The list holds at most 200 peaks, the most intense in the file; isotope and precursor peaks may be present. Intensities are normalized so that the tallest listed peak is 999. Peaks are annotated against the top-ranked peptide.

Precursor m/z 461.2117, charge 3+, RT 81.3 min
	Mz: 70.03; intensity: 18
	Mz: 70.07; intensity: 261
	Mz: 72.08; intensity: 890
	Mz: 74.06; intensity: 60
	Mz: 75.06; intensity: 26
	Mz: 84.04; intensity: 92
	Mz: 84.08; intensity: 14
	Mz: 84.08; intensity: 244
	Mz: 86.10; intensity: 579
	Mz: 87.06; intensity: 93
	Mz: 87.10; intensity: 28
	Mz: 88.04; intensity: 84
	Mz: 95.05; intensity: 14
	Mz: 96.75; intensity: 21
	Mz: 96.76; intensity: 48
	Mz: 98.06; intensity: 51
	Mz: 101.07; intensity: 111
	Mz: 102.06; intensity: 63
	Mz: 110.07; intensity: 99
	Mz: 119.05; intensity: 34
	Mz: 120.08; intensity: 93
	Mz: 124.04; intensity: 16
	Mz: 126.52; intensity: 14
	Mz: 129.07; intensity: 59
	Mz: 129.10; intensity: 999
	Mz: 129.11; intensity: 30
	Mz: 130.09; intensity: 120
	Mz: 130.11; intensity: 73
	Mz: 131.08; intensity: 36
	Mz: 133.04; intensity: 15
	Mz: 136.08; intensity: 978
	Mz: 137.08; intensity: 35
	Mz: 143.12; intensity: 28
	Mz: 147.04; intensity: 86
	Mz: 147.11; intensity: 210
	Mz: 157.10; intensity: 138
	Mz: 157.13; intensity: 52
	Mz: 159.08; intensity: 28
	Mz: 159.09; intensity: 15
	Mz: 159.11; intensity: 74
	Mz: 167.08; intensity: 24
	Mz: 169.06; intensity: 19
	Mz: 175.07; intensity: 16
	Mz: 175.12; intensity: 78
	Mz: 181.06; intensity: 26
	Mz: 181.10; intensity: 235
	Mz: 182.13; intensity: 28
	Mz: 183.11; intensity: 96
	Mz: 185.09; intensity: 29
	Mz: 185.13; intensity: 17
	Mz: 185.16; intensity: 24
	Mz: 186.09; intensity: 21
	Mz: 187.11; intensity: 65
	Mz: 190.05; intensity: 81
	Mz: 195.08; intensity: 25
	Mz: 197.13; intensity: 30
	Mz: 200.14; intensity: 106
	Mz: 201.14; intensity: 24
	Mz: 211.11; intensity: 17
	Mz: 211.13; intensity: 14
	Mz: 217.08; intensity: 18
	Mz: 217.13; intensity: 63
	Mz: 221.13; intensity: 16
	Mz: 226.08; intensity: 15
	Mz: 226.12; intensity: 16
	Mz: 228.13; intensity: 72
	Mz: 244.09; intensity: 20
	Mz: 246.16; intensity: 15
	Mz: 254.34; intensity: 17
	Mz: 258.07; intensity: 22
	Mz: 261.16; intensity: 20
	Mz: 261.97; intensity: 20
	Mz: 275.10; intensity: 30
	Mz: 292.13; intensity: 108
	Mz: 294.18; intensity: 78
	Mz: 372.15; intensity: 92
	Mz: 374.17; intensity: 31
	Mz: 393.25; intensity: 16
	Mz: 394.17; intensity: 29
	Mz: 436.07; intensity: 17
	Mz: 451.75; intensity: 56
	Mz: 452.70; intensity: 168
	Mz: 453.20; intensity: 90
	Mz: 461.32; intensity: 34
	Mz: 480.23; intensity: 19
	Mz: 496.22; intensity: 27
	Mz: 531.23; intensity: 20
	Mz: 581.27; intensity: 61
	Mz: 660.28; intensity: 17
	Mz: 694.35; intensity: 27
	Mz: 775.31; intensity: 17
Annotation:
70.07	P immonium
72.08	V immonium
74.06	y1++
84.04	E-H2O immonium
84.08	K-NH3 immonium
101.07	Q immonium
102.06	E immonium
110.07	H immonium
120.08	F immonium
129.10	y1-H2O
130.09	y1-NH3
130.11	y1-H2O isotope
133.04	C(cam) immonium
136.08	Y immonium
137.08	Y immonium isotope
147.11	y1
275.10	b2-NH3
292.13	b2
374.17	b3-NH3
394.17	y3
452.70	y7++
453.20	y7++ isotope
496.22	y8++
531.23	y4
660.28	y5
Leading candidate: YQVSPFEHSC[Carbamidomethyl]K
Chance of being right: 99%
PTMs: carbamidomethylation on C10
Chemical formula: C61H88N16O19S
Error: +0.0 ppm
Bond coverage: 7 of 10
Protein match: Multifunctional fusion protein (TRIADDRAFT_26837, B3S075)
Neutral mass: 1380.613 Da
Order not shown by the fragments: Y1-Q2, P5-F6, S9-C10

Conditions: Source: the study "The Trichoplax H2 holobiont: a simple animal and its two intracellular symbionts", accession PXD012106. Biological source: Trichoplax sp. H2. Conditions of this sample: material: whole animals. The digest was prepared with trypsin. Instrument: Q Exactive (fragmentation by HCD).